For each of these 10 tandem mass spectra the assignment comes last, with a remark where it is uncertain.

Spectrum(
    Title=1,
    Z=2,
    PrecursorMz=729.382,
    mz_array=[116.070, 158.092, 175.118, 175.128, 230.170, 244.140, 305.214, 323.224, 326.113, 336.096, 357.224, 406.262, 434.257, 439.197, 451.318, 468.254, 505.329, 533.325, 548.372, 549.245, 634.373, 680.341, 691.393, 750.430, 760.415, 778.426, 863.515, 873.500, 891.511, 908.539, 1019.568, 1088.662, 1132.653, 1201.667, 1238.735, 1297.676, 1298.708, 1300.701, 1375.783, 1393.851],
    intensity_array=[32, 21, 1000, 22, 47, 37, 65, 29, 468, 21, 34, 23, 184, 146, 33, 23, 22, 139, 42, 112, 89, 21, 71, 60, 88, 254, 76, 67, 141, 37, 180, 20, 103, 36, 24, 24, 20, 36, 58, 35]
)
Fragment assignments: 175.12: y1 +R, 326.11: y2 +C[+47.9847], 439.20: y3 +L, 680.34: y5 +IQ, 434.26: b1 +[+304.2071]-E, 533.33: b2 +V, 634.37: b3 +T, 691.39: b4 +G, 778.43: b5 +S, 891.51: b6 +I, 1019.57: b7 +Q, 1132.65: b8 +L, 158.09: y1-NH3, 549.25: y4-H2O, 760.42: b5-H2O, 873.50: b6-H2O, 406.26: a1, 505.33: a2, 750.43: a5, 863.52: a6, 305.21: intact tag
Hits:
#1 [+304.2071]-EVTGSIQLC[+47.9847]R [possible]
Observed mass: 1456.749 Da

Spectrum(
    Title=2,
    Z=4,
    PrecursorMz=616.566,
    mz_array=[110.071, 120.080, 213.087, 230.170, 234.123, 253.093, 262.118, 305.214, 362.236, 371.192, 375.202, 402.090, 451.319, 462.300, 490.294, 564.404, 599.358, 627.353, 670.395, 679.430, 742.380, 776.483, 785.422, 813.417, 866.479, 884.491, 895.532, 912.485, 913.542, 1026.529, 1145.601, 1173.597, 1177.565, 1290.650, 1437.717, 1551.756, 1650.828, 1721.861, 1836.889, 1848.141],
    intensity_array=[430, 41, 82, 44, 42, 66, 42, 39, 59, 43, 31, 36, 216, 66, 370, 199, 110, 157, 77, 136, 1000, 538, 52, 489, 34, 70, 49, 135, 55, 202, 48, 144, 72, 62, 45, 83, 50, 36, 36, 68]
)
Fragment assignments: 451.32: y1 +K[+304.2071], 564.40: y2 +I, 679.43: y3 +D, 776.48: y4 +P, 913.54: y5 +H, 1177.57: y7 +C[+45.9877]D, 1290.65: y8 +I, 1437.72: y9 +F, 1551.76: y10 +N, 1650.83: y11 +V, 1721.86: y12 +A, 1836.89: y13 +D, 362.24: b1 +[+304.2071]-G, 490.29: b2 +Q, 627.35: b3 +H, 742.38: b4 +D, 813.42: b5 +A, 912.49: b6 +V, 1026.53: b7 +N, 1173.60: b8 +F, 895.53: y5-H2O, 462.30: a2, 599.36: a3, 785.42: a5, 884.49: a6, 1145.60: a8, 213.09: int(PD), 234.12: int(NF-CO), 253.09: int(HD), 262.12: int(NF), 375.20: int(NFI), 402.09: int(C[+45.9877]DH), 110.07: immonium H, 120.08: immonium F, 305.21: intact tag
Hits:
#1 [+304.2071]-GQHDAVNFIC[+45.9877]DHPDIK[+304.2071] [probable]
Observed mass: 2462.235 Da

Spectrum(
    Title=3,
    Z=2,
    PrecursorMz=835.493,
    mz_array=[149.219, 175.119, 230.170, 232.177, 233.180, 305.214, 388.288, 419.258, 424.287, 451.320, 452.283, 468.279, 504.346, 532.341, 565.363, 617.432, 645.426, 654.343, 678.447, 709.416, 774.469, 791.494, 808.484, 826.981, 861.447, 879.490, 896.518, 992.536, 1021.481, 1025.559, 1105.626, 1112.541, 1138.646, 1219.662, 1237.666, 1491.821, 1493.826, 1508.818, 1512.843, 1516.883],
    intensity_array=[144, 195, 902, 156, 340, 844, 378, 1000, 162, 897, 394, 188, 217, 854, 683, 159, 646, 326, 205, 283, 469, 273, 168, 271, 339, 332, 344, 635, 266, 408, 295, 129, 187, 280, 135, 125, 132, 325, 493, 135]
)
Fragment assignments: 451.32: y1 +K(tmtpro), 565.36: y2 +N, 678.45: y3 +L, 896.52: y4 +W(diox), 1025.56: y5 +E, 1138.65: y6 +I, 419.26: b1 +(tmtpro)-N, 532.34: b2 +L, 645.43: b3 +I, 774.47: b4 +E, 992.54: b5 +W(diox), 1105.63: b6 +L, 1219.66: b7 +N, 879.49: y4-NH3, 504.35: a2, 617.43: a3, 826.98: prec-NH3++, 305.21: intact tag
Hits:
#1 (tmtpro)-NLIEW(diox)LNK(tmtpro) [probable]
Molecular formula: C64[13C]14H126N14[15N]4O21; Calculated mass: 1668.9696 Da; Share of listed intensity explained: 59%; Observed mass: 1668.971 Da

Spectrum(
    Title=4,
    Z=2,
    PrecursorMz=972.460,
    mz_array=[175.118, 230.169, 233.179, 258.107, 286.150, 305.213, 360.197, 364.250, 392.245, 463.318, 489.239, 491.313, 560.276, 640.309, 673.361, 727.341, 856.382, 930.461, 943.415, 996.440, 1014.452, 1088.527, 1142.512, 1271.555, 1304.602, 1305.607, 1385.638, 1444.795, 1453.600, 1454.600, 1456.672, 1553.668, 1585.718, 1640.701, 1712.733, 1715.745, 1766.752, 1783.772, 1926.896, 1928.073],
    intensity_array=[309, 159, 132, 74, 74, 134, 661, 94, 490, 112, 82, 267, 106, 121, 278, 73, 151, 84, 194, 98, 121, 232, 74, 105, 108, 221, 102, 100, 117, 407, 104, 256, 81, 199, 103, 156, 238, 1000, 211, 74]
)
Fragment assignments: 175.12: y1 +R, 360.20: y3 +GQ, 489.24: y4 +E, 560.28: y5 +A, 673.36: y6 +L, 930.46: y8 +QE, 1088.53: y10 +SA, 1304.60: y12 +SE, 1453.60: y13 +C[+45.9877], 392.25: b1 +[+304.2071]-S, 491.31: b2 +V, 640.31: b3 +C[+45.9877], 727.34: b4 +S, 856.38: b5 +E, 943.42: b6 +S, 1014.45: b7 +A, 1142.51: b8 +Q, 1271.56: b9 +E, 286.15: y2-NH3, 996.44: b7-H2O, 364.25: a1, 463.32: a2, 258.11: int(QE), 305.21: intact tag
Hits:
#1 [+304.2071]-SVC[+45.9877]SESAQELAEGQR [probable]
Observed mass: 1942.905 Da

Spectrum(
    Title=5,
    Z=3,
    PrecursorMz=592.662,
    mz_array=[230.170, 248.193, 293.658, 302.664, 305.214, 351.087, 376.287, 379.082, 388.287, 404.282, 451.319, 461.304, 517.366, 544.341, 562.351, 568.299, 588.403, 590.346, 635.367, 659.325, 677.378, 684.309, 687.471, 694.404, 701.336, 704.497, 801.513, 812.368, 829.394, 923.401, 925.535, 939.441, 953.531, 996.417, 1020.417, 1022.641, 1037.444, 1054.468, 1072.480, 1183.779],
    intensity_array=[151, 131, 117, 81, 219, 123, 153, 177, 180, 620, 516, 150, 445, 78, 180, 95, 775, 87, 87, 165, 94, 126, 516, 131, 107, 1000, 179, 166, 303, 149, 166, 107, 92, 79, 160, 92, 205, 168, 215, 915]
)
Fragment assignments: 451.32: y1 +K(tmtpro), 694.40: y3 +NE, 404.28: b1 +(tmtpro)-V, 517.37: b2 +L, 588.40: b3 +A, 687.47: b4 +V, 801.51: b5 +N, 562.35: y2-H2O, 677.38: y3-NH3, 829.39: y4-H2O, 1072.48: y6-NH3, 376.29: a1, 305.21: intact tag
Hits:
#1 (tmtpro)-VLAVNQENEK(tmtpro) and an aluminium ion in place of three protons (+23.958 Da), position not fixed by the fragments [probable]
Observed mass: 1774.964 Da

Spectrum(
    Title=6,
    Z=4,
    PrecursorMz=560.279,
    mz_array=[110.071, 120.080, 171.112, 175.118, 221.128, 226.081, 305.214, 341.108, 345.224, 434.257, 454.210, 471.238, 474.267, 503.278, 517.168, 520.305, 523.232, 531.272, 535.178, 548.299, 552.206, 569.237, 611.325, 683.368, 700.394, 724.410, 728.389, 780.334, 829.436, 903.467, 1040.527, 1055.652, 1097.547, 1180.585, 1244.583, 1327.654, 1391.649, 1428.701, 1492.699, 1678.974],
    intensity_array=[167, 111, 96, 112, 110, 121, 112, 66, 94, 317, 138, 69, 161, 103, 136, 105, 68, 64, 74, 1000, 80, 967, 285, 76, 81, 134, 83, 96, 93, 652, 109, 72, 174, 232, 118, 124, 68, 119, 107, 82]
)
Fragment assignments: no ion series assigned
Hits: no reliable match
Observed mass: 2237.087 Da

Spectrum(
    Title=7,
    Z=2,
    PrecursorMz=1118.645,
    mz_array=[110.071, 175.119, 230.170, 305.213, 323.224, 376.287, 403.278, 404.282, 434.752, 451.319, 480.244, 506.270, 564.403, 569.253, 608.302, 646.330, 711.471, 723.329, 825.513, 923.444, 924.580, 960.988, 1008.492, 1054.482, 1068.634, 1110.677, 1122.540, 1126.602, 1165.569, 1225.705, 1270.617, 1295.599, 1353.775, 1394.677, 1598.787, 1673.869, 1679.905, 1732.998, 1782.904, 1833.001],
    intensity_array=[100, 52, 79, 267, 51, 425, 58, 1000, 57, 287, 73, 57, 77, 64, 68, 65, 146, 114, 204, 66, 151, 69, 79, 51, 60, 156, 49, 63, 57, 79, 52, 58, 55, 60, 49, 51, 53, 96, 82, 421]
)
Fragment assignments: 451.32: y1 +K(tmtpro), 564.40: y2 +L, 711.47: y3 +F, 825.51: y4 +N, 924.58: y5 +V, 1110.68: y7 +SV, 1225.71: y8 +D, 1353.78: y9 +Q, 1833.00: y13, 404.28: b1 +(tmtpro)-V, 1126.60: b7, 376.29: a1, 480.24: int(PGPK(succ)), 569.25: int(PK(succ)QD), 608.30: int(PGPK(succ)Q), 723.33: int(PGPK(succ)QD), 305.21: intact tag
Hits:
#1 (tmtpro)-VPGPK(succ)QDSVVNFLK(tmtpro) [likely]
Observed mass: 2235.275 Da

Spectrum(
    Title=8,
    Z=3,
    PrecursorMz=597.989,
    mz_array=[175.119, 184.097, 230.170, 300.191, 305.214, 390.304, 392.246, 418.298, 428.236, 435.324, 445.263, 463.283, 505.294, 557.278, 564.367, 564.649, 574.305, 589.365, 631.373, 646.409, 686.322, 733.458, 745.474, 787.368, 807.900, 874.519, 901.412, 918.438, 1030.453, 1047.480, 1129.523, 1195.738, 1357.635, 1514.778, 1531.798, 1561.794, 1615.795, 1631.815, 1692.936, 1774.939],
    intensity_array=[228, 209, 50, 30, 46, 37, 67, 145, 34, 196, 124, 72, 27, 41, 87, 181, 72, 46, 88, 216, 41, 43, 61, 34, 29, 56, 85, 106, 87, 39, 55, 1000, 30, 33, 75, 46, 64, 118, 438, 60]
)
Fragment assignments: 175.12: y1 +R, 445.26: y3 +NR, 574.31: y4 +E, 918.44: y7 +NTE, 1047.48: y8 +E, 418.30: b1 +(tmtpro)-I, 646.41: b2 +K(succ), 745.47: b3 +V, 874.52: b4 +E, 428.24: y3-NH3, 557.28: y4-NH3, 686.32: y5-NH3, 787.37: y6-NH3, 901.41: y7-NH3, 1030.45: y8-NH3, 1129.52: y9-NH3, 1357.64: y10-NH3, 390.30: a1, 305.21: intact tag
Hits:
#1 (tmtpro)-IK(succ)VENTEENRR [probable]
Molecular formula: C68[13C]7H127N21[15N]2O27; Calculated mass: 1790.9447 Da; Share of listed intensity explained: 34%; Observed mass: 1790.945 Da

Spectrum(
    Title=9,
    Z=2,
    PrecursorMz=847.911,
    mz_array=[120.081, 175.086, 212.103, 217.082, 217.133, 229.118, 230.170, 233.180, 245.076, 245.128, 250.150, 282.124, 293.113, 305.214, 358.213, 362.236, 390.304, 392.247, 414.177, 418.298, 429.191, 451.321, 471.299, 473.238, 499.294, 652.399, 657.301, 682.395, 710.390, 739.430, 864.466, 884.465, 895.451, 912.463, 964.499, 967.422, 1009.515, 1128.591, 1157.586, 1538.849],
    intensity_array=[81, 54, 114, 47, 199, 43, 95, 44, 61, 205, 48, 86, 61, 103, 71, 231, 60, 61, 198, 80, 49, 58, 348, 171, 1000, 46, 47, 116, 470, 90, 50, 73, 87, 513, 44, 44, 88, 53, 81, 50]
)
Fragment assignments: 362.24: b1 +(tmtpro)-G, 499.29: b2 +H, 710.39: b4 +PN, 912.46: b5 +W(ox), 1009.52: b6 +P, 293.11: y2-H2O, 967.42: y7-H2O, 471.30: a2, 682.40: a4, 884.47: a5, 212.10: int(PN), 217.08: int(DE-CO), 217.13: int(PF-CO), 229.12: int(LD), 245.08: int(DE), 245.13: int(PF), 358.21: int(PFL), 414.18: int(PNW(ox)), 473.24: int(PFLD), 120.08: immonium F, 305.21: intact tag
Hits:
#1 (tmtpro)-GHPNW(ox)PFLDEY [possible]
Observed mass: 1693.807 Da

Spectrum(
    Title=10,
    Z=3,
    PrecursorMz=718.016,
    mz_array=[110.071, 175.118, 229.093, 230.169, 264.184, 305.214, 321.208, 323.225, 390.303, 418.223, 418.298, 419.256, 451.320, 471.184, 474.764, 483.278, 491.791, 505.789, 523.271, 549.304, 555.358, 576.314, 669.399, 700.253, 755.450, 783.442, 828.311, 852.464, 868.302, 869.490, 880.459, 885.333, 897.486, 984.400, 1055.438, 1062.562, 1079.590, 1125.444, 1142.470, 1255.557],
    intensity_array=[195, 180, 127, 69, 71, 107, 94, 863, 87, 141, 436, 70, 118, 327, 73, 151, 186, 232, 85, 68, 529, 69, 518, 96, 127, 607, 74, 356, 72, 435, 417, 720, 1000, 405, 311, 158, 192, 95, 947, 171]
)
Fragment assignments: 175.12: y1 +R, 471.18: y3 +FC[+45.9877], 700.25: y5 +ND, 828.31: y6 +Q, 885.33: y7 +G, 984.40: y8 +V, 1055.44: y9 +A, 1142.47: y10 +S, 1255.56: y11 +I, 418.30: b1 +[+304.2071]-L, 555.36: b2 +H, 669.40: b3 +N, 783.44: b4 +N, 897.49: b5 +N, 505.79: b6++ +I, 549.30: b7++ +S, 868.30: y7-NH3, 1125.44: y10-NH3, 880.46: b5-NH3, 1079.59: b7-H2O, 576.31: b8-NH3++, 390.30: a1, 755.45: a4, 869.49: a5, 229.09: int(NN), 110.07: immonium H, 305.21: intact tag
Hits:
#1 [+304.2071]-LHNNNISAVGQNDFC[+45.9877]R [probable]
Observed mass: 2151.026 Da

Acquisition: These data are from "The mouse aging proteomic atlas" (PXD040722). Sample origin: Mus musculus. Tissue pulverised in liquid nitrogen; whole-tissue lysate in Laemmli buffer or low-soluble fraction after SDS/water washes; S-Trap trypsin digestion, TMT16plex labelling, high-pH RP fractionation; nano-LC C18 on Orbitrap Fusion Lumos, positive DDA. The proteins had been digested by trypsin. Instrument = Orbitrap Fusion Lumos.